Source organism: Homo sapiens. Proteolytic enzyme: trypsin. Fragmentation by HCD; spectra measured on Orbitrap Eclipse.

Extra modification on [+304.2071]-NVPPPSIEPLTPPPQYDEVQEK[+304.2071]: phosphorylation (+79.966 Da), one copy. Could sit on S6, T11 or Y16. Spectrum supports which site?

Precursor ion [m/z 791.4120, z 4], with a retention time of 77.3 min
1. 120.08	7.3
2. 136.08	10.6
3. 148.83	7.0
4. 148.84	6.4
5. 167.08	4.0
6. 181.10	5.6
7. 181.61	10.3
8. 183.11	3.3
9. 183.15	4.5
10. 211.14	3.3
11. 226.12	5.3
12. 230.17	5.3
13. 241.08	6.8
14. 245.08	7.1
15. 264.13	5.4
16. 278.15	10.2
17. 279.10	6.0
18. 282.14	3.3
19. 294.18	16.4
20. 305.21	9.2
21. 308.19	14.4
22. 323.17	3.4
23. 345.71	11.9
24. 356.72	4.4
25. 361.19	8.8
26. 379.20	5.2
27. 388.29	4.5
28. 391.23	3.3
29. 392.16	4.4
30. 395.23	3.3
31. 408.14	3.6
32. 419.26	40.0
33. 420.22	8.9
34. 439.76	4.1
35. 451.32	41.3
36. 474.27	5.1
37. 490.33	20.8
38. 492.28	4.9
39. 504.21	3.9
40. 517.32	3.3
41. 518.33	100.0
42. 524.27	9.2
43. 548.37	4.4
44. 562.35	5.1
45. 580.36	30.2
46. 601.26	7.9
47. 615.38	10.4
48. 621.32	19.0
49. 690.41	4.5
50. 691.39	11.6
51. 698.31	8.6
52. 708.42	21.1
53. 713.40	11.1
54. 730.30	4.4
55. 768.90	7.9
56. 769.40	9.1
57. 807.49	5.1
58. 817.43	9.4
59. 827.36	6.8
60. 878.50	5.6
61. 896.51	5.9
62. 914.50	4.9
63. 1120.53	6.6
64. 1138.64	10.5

Looking at b6 at 896.51 and b8 at 1138.64, the match is with T11, not with S6. The assignment to T11 agrees with y10++ at 768.90 and y11++ at 817.43, while the assignment to Y16 does not. The peptide is [+304.2071]-NVPPPSIEPLT[+79.9663]PPPQYDEVQEK[+304.2071]; the site is T11.

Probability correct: 95%
Peaks accounted for: 451.32: y1, 580.36: y2, 708.42: y3, 807.49: y4, 768.90: y10++, 817.43: y11++, 419.26: b1, 518.33: b2, 615.38: b3, 896.51: b6, 1138.64: b8, 562.35: y2-H2O, 690.41: y3-H2O, 691.39: y3-NH3, 345.71: y3-H2O++, 878.50: b6-H2O, 490.33: a2, 183.15: int PL-CO, 211.14: int PL, 226.12: int PQ, 245.08: int DE, 264.13: int PPS-H2O, 279.10: int YD, 282.14: int PPS, 294.18: int VPP, 323.17: int PPQ, 379.20: int PPPS, 391.23: int VPPP, 392.16: int PLT[+79.9663], 395.23: int PPSI, 408.14: int YDE, 420.22: int PPPQ, 492.28: int PPPSI, 504.21: int PQYD, 524.27: int PPSIE, 601.26: int PPQYD, 621.32: int PPPSIE, 698.31: int PPPQYD, 730.30: int PPQYDE, 136.08: imm(Y), 305.21: intact tag, 769.40: y10++ isotope